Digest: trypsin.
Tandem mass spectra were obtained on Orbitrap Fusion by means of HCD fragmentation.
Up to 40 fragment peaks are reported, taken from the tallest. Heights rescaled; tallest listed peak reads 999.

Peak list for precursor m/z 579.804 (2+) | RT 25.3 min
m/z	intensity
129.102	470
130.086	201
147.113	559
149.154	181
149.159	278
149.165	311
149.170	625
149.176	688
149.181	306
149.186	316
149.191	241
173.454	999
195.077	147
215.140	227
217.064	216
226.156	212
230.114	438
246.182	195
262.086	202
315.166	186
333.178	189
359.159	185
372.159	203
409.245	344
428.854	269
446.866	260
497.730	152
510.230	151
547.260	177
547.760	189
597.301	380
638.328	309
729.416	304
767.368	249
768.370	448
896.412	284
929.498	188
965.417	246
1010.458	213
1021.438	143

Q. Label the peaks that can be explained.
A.
- 129.102: y1-H2O
- 130.086: y1-NH3
- 147.113: y1
- 230.114: b2
- 246.182: y2
- 359.159: b3
- 729.416: y6
- 929.498: y8

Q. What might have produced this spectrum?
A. TQEAPKEEVK
How sure: 99%